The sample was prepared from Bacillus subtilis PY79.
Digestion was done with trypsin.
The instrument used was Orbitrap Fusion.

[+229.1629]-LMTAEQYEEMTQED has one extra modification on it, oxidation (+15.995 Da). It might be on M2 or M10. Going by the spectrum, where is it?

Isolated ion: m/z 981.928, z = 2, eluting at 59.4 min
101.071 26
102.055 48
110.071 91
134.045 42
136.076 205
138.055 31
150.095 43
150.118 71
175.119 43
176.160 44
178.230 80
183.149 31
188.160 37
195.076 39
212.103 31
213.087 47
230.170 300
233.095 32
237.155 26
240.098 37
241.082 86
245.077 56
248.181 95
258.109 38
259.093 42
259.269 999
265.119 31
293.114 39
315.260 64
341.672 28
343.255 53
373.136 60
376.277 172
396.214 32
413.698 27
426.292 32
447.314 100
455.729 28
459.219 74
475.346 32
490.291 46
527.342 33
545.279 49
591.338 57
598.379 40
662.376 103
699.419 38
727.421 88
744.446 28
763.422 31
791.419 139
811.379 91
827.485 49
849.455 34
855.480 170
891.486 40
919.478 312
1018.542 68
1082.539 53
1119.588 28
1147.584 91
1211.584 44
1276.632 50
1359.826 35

The site that agrees with b4 at 662.376, b5 at 791.419 and b6 at 919.478 is M2 and not M10. Site: M2. Peptide: [+229.1629]-LM[+15.9949]TAEQYEEMTQED.

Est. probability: 99%
Fragment assignments: 134.045 y1, 343.255 b1, 490.291 b2, 591.338 b3, 662.376 b4, 791.419 b5, 919.478 b6, 1082.539 b7, 1211.584 b8, 245.077 y2-H2O, 373.136 y3-H2O, 426.292 b2-CH4SO, 527.342 b3-CH4SO, 598.379 b4-CH4SO, 727.421 b5-CH4SO, 855.480 b6-CH4SO, 1018.542 b7-CH4SO, 1147.584 b8-CH4SO, 1276.632 b9-CH4SO, 315.260 a1, 763.422 a5, 891.486 a6, 101.071 immonium Q, 102.055 immonium E, 136.076 immonium Y, 230.170 tag ion